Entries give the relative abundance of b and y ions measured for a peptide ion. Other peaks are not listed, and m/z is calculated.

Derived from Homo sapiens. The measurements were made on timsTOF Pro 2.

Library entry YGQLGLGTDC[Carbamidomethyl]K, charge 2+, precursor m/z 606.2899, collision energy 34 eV
349.151,100 = b3
693.324,72 = y6
1048.509,58 = y10
750.345,55 = y7
580.240,36 = y5
863.429,34 = y8
519.256,25 = b5
422.170,23 = y3
221.092,17 = b2

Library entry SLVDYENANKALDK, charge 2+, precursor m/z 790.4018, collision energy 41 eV
415.219,100 = b4
446.261,62 = y4
262.140,58 = y2
574.356,55 = y5
1433.691,54 = b13
375.224,50 = y3
1002.521,50 = y9
1006.448,49 = b9
1134.543,42 = b10
892.405,41 = b8
1318.664,40 = b12
1280.612,39 = y11
578.282,37 = b5
873.479,34 = y8
688.399,34 = y6
1205.580,32 = b11
1379.680,31 = y12
759.436,22 = y7
1165.585,21 = y10
707.325,16 = b6

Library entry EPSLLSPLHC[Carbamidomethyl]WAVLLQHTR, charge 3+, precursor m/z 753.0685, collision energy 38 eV
327.688,100 = y5^2
859.451,67 = y14^2
654.368,46 = y5
767.409,38 = y12^2
427.219,31 = b4
767.452,30 = y6
915.993,29 = y15^2
541.284,28 = y4
469.283,24 = y8^2
710.867,24 = y11^2
1283.668,24 = y10
642.338,24 = y10^2
866.521,24 = y7
562.322,23 = y9^2
1016.051,21 = y17^2
937.558,21 = y8
540.303,19 = b5
1123.637,18 = y9
974.531,18 = b9
1320.641,17 = b11
724.388,17 = b7
815.935,14 = y13^2

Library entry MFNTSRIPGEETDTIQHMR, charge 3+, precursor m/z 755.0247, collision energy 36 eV
342.684,100 = y5^2
790.357,91 = b14^2
1044.978,79 = b18^2
992.979,79 = y17^2
682.319,76 = b12^2
707.325,72 = y12^2
306.159,67 = y2
565.767,67 = y9^2
443.218,64 = y3
450.721,64 = y7^2
393.159,61 = b3
631.795,61 = b11^2
885.434,55 = y15^2
785.409,54 = y6
502.753,48 = b9^2
684.361,47 = y5
850.424,46 = b7
935.957,45 = y16^2
501.245,43 = y8^2
1001.483,42 = y8
841.918,41 = y14^2
1004.498,41 = b9
571.277,40 = y4
737.340,40 = b6
900.436,33 = y7
1066.513,32 = y18^2
1262.583,32 = b11
1130.526,14 = y9
494.207,7 = b4
1133.541,7 = b10

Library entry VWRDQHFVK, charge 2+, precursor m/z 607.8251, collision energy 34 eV
685.342,100 = b5
557.283,84 = b4
393.250,60 = y3
246.181,59 = y2
969.469,52 = b7
658.367,49 = y5
1068.537,44 = b8
822.401,37 = b6

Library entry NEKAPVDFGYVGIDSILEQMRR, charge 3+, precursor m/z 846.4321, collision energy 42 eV
443.225,100 = b4
1048.036,55 = y18^2
1083.554,36 = y19^2
1147.589,34 = y9
949.975,30 = y16^2
372.188,29 = b3
708.885,28 = y12^2
1147.602,25 = y20^2
818.927,23 = y14^2
516.785,22 = y8^2
719.362,21 = y5
659.351,21 = y11^2
892.462,19 = y15^2
790.417,18 = y13^2
832.446,17 = y6
1032.562,17 = y8
1277.616,16 = b12
853.425,13 = b16^2
901.441,13 = b8
1038.518,13 = b19^2
754.373,11 = b7
1121.526,10 = b10
540.278,10 = b5
1416.763,6 = y12
590.319,3 = y4

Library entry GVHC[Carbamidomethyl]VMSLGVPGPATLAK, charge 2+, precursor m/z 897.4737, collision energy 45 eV
754.446,100 = y8
294.156,50 = b3
684.296,49 = b6
1340.761,44 = y14
553.255,42 = b5
432.282,37 = y4
600.372,31 = y6
1040.502,30 = b10
1023.620,29 = y11
454.187,26 = b4
771.328,25 = b7
941.433,25 = b9
884.412,21 = b8
910.536,20 = y10
1110.652,19 = y12
1241.692,19 = y13
1500.791,19 = y15
853.514,17 = y9
331.234,4 = y3

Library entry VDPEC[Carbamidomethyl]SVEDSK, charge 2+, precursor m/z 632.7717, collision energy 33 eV
478.214,100 = y4
577.283,84 = y5
664.315,79 = y6
234.145,58 = y2
824.345,55 = y7
953.388,55 = y8
441.198,53 = b4
1050.441,53 = y9
688.261,51 = b6
349.172,45 = y3
787.329,36 = b7
601.229,33 = b5
1165.468,30 = y10

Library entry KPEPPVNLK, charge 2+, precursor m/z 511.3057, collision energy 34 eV
667.414,100 = y6
648.372,47 = b6
452.250,45 = b4
893.509,35 = y8
226.155,33 = b2
473.308,32 = y4
796.456,30 = y7
355.198,28 = b3
374.240,26 = y3
762.414,23 = b7
875.499,9 = b8
570.361,4 = y5

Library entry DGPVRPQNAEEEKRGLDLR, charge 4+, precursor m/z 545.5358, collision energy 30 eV
429.269,100 = y7^2
288.203,82 = y2
715.373,73 = y12^2
369.177,72 = b4
827.929,67 = y14^2
658.352,62 = y11^2
779.403,59 = y13^2
493.791,51 = y8^2
622.833,47 = y10^2
558.312,47 = y9^2
468.238,39 = b9^2
888.953,37 = b16^2
750.389,36 = b7
432.720,35 = b8^2
516.314,34 = y4
864.432,30 = b8
573.336,26 = y5
597.281,20 = b11^2
525.278,10 = b5

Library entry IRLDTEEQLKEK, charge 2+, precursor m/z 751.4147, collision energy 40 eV
985.495,100 = b8
404.250,62 = y3
1004.526,48 = y8
498.303,46 = b4
645.393,46 = y5
276.155,45 = y2
1098.579,30 = b9
857.436,21 = b7
1226.674,10 = b10

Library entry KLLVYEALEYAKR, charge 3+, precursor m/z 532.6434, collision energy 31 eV
666.357,100 = y5
571.796,79 = y9^2
930.566,67 = b8
677.872,57 = y11^2
374.251,54 = y3
746.445,52 = b6
333.682,48 = y5^2
390.224,48 = y6^2
779.441,48 = y6
537.314,47 = y4
817.482,42 = b7
979.521,41 = y8
490.264,38 = y8^2
355.270,38 = b3
734.414,37 = y12^2
454.339,35 = b4
617.402,35 = b5
621.330,29 = y10^2
850.478,29 = y7
1142.584,28 = y9
1241.652,25 = y10
1059.609,24 = b9

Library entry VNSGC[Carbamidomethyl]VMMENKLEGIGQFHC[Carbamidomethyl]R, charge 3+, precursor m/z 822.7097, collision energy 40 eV
1127.005,100 = y19^2
1184.027,84 = y20^2
608.798,78 = y10^2
358.172,68 = b4
487.735,59 = y8^2
860.397,59 = b16^2
925.429,54 = y15^2
518.203,51 = b5
729.867,51 = y12^2
1054.979,51 = y17^2
794.388,50 = y13^2
831.886,50 = b15^2
859.909,47 = y14^2
619.277,46 = y4
747.336,45 = y5
1083.489,45 = y18^2
301.151,44 = b3
974.963,44 = y16^2
804.357,43 = y6
746.833,42 = b13^2
672.846,41 = y11^2
974.463,35 = y8
1216.589,34 = y10
335.150,34 = y2
1344.684,29 = y11
1103.505,22 = y9
472.209,21 = y3
748.312,20 = b7
1549.681,10 = b14
617.271,5 = b6

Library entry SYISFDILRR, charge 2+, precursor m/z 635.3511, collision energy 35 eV
557.388,100 = y4
672.415,77 = y5
251.103,62 = b2
444.304,61 = y3
331.220,59 = y2
451.219,59 = b4
819.484,51 = y6
1095.583,49 = b9
364.187,48 = b3
1019.600,45 = y8
906.516,44 = y7
826.398,33 = b7
713.314,28 = b6